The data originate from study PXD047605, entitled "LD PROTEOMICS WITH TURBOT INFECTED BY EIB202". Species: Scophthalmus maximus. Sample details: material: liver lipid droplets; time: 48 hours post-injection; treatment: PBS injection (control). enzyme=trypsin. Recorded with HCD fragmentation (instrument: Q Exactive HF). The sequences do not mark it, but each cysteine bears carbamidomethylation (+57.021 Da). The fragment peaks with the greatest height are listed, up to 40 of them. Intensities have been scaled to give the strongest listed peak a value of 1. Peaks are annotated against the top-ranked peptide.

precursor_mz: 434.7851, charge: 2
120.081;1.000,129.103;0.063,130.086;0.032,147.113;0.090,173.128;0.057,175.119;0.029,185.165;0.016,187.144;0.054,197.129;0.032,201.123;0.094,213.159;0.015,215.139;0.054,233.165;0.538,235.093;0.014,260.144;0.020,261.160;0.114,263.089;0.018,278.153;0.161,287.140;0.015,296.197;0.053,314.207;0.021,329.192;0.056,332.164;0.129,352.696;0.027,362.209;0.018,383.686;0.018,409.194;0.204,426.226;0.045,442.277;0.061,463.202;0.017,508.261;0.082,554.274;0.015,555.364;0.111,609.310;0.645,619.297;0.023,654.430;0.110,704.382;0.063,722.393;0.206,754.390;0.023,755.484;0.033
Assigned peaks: 175.119: y1, 187.144: a2, 197.129: b2-H2O, 215.139: b2, 296.197: b3-H2O, 314.207: b3, 329.192: y3, 442.277: y4, 555.364: y5, 654.430: y6, 755.484: y7
Suggested sequence: LTVLLPGR
Confidence: 90%
PTMs: none
Molecular formula: C40H73N11O10
Mass error: +1.7 ppm
Intensity explained: 14%
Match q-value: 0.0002
Measured neutral mass: 867.556 Da
Residues the ladder does not order: P6-G7